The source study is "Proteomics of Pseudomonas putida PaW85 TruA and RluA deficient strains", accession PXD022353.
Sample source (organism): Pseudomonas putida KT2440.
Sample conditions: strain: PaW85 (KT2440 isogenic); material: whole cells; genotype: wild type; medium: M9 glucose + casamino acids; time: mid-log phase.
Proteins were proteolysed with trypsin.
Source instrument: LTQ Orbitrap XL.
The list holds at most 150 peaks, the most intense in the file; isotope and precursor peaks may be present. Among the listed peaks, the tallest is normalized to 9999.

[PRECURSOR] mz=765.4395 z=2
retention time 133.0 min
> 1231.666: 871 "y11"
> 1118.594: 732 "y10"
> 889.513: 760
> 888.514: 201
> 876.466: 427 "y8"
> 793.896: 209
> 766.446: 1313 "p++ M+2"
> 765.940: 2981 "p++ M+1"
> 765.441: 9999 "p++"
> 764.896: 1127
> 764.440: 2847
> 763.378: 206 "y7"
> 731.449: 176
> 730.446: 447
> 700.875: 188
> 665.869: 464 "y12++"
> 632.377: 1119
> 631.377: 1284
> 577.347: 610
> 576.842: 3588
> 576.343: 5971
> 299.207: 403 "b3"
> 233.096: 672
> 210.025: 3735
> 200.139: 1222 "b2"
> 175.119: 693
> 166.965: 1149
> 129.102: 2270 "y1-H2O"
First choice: AKVIELIKNEMGGK
Estimated probability: 90%
Close rivals: none found
Mods: none
Monoisotopic mass: 1528.8647 Da
Share of listed intensity explained: 46%
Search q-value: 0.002
Protein: Enoyl-[acyl-carrier-protein] reductase [NADH] (fabV, Q88E33)
Organism: Pseudomonas putida
Measured neutral mass: 1528.864 Da
Order not fixed by the main ion series: A1-K2, E5-L6, K8-K14